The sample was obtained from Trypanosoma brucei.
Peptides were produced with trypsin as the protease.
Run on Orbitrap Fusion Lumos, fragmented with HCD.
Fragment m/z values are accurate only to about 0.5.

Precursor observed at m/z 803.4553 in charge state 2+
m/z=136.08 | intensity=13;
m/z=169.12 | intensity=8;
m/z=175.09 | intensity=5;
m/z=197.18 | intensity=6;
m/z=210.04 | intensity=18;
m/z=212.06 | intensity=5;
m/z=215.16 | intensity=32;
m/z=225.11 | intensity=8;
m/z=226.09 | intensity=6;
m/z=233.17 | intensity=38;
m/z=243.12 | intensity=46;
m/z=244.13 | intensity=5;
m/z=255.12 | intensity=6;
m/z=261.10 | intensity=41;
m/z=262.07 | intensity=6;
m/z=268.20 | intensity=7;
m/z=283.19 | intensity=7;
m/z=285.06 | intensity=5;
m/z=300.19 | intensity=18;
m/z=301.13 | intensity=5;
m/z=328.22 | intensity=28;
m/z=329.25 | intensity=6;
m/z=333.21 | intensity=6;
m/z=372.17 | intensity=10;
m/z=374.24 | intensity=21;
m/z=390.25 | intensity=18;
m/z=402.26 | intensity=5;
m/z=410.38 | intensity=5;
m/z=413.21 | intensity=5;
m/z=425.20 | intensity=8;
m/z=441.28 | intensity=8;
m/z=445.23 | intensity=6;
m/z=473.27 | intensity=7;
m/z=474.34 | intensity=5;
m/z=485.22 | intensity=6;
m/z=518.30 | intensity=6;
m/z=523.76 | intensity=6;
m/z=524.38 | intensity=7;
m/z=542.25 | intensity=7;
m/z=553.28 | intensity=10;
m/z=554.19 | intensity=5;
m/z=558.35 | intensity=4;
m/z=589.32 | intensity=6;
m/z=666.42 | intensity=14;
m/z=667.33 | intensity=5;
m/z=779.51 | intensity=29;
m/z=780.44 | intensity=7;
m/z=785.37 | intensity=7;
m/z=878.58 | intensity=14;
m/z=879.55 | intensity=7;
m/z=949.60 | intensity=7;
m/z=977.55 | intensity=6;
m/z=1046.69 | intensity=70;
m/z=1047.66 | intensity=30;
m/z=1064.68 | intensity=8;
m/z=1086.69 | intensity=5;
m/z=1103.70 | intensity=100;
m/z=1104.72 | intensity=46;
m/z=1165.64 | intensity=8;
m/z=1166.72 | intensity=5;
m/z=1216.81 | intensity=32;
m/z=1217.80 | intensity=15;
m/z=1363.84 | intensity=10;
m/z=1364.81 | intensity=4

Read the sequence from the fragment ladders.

The neutral mass of the precursor (m/z 803.4553, 2+) is 1604.896 Da.

Stepping through the y ions from the C-terminus, beginning from water plus a proton (19.018):
y1 175.09: +156.07 = R
y3 425.20: +250.11 = a gap, perhaps H + L/I, or S + Y
y4 553.28: +128.08 = K/Q
y5 666.42: +113.14 = L/I
y6 779.51: +113.09 = L/I
y7 878.58: +99.07 = V
y8 949.60: +71.02 = A
y9 1046.69: +97.09 = P
y10 1103.70: +57.01 = G
y11 1216.81: +113.11 = L/I
y12 1363.84: +147.03 = F
From the final y ion to the whole peptide (MH+): 242.06 = a gap, perhaps E + L/I, or K/Q + N

Reading the b ions from the N-terminus, with a proton (1.007) as the start:
b2 243.12: +242.11 = a gap, perhaps E + L/I, or K/Q + N
b3 390.25: +147.13 = F

Putting the steps together: [242.11]FLGPAVLL(K/Q)[250.11]R. This is not a full sequence. Mass does not tell L from I, so L stands for either.

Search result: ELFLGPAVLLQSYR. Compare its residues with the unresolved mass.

Gap 242.11 -> EL (242.127)
Gap 250.11 -> SY (250.095)
Its calculated mass is 1604.893 Da, and the precursor gives 1604.896.

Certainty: 99%
Peak assignments: 136.08 [imm(Y)] | 175.09 [y(1)] | 215.16 [a(2)] | 225.11 [b(2)-18] | 243.12 [b(2)] | 372.17 [b(3)-18] | 390.25 [b(3)] | 425.20 [y(3)] | 485.22 [b(4)-18] | 542.25 [b(5)-18] | 553.28 [y(4)] | 666.42 [y(5)] | 667.33 [y(5) M+1] | 779.51 [y(6)] | 780.44 [y(6) M+1] | 878.58 [y(7)] | 879.55 [y(7) M+1] | 949.60 [y(8)] | 1046.69 [y(9)] | 1047.66 [y(9) M+1] | 1086.69 [y(10)-17] | 1103.70 [y(10)] | 1104.72 [y(10) M+1] | 1216.81 [y(11)] | 1217.80 [y(11) M+1] | 1363.84 [y(12)] | 1364.81 [y(12) M+1]